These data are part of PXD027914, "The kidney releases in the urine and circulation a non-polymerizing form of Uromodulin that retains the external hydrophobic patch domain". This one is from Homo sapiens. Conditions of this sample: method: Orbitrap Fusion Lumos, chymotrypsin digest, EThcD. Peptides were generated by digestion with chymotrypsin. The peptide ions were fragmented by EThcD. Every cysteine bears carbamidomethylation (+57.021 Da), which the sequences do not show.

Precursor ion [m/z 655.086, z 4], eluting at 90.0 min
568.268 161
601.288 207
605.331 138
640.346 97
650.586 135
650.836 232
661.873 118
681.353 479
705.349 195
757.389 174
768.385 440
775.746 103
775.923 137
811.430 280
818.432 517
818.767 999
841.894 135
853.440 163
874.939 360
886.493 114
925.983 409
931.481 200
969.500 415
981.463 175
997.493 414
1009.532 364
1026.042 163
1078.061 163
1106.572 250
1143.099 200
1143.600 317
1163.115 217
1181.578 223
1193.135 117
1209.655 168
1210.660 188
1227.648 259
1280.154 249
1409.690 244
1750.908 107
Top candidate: GCVHPISTQSPDLEPILRHGIQY
Confidence: very high
Molecular formula: C115H181N33O35S
Calculated mass: 2616.3119 Da
Cleavages seen: 16 of 22
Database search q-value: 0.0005
Taxon: Homo sapiens
Stretches of unproven order: G1-V3, H4-P5, T8-Q9, E14-I16
Annotation: 886.493: y7, 775.923: y13++, 601.288: z5, 757.389: z6, 1209.655: z10, 605.331: z10++, 661.873: z11++, 811.430: z14++, 925.983: z16++, 969.500: z17++, 1026.042: z18++, 1143.099: z20++, 568.268: c5, 681.353: c6, 768.385: c7, 997.493: c9, 1181.578: c11, 1409.690: c13, 705.349: c13++, 874.939: c16++, 931.481: c17++, 1009.532: c18++, 1078.061: c19++, 1106.572: c20++, 1163.115: c21++, 775.746: c21+++, 818.432: c22+++, 1210.660: z10+H, 1750.908: z15+H, 650.586: prec-H2O++++, 650.836: prec-NH3++++, 818.767: c22+++ isotope, 1143.600: z20++ isotope